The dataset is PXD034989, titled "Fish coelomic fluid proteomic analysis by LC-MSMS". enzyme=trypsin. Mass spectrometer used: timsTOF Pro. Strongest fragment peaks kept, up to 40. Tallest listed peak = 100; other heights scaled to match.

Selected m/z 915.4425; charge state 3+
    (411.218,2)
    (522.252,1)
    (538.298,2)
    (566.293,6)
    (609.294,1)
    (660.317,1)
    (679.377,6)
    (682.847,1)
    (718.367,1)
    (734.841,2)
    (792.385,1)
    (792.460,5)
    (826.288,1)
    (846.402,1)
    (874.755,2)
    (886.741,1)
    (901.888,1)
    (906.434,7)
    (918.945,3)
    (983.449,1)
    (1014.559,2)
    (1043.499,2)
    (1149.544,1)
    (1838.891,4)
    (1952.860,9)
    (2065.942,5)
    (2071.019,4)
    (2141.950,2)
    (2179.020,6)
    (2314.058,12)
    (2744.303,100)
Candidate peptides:
#1 [Acetyl]-ATTLHLIGGGGGNSFEFHGMDNGATLK, highly likely
Formula: C119H182N34O39S; Monoisotopic mass: 2743.3024 Da; Error: +1.2 ppm; Intensity explained: 83%; Bonds covered: 8 of 26
Matched peaks:
    (411.218,2) "b4-H2O"
    (522.252,1) "y10^2+"
    (538.298,2) "a5"
    (566.293,6) "b5"
    (609.294,1) "unknown"
    (660.317,1) "y12^2+"
    (679.377,6) "b6"
    (682.847,1) "unknown"
    (718.367,1) "y7"
    (734.841,2) "unknown"
    (792.385,1) "unknown"
    (792.460,5) "b7"
    (826.288,1) "unknown"
    (846.402,1) "unknown"
    (874.755,2) "unknown"
    (886.741,1) "unknown"
    (901.888,1) "unknown"
    (906.434,7) "y9"
    (918.945,3) "unknown"
    (983.449,1) "unknown"
    (1014.559,2) "unknown"
    (1043.499,2) "y10"
    (1149.544,1) "y23-H2O^2+"
    (1838.891,4) "b18"
    (1952.860,9) "y20"
    (2065.942,5) "y21"
    (2071.019,4) "unknown"
    (2141.950,2) "b21"
    (2179.020,6) "y22"
    (2314.058,12) "unknown"
    (2744.303,100) "precursor"